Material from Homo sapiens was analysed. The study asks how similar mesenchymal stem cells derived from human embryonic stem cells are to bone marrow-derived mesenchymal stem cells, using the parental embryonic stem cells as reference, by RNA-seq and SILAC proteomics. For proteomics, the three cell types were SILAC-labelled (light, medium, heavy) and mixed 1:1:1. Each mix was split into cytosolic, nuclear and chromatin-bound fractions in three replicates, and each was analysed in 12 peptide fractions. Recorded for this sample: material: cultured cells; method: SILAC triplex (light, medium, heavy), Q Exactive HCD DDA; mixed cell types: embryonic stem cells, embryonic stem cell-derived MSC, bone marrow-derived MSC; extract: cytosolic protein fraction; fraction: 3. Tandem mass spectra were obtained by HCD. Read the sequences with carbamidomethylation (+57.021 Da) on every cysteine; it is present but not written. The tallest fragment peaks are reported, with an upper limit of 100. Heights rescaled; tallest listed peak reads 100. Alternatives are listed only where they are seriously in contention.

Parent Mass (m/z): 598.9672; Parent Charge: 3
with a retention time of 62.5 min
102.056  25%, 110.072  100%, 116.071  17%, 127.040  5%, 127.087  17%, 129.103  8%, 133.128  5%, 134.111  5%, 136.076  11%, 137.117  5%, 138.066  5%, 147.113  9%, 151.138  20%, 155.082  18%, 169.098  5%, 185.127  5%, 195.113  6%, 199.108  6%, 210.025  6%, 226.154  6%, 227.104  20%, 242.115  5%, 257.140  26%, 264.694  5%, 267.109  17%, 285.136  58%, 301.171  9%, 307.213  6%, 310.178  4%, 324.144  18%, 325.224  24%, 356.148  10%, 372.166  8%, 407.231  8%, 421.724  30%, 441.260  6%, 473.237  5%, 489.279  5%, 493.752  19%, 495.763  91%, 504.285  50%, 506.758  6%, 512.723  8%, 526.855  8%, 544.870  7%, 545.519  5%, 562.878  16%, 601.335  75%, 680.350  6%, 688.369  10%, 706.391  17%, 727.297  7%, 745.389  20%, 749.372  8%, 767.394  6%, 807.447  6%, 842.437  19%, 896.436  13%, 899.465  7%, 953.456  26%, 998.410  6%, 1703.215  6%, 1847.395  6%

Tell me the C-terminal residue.
That is lysine (K).

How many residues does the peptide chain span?
It contains 17 residues.

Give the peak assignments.
  147.113 y1
  310.178 y2
  407.231 y3
  504.285 y4
  601.335 y5
  301.171 y5(2+)
  688.369 y6
  745.389 y7
  842.437 y8
  421.724 y8(2+)
  899.465 y9
  226.154 b2
  325.224 b3
  767.394 b7
  896.436 b8
  953.456 b9
  129.103 y1-18
  307.213 b3-18
  242.115 internal PGS
  356.148 internal PEE
  102.056 Imm-E
  136.076 Imm-Y

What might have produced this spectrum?
KPVPEESEGPGSPPPYK
Estimated confidence: 99%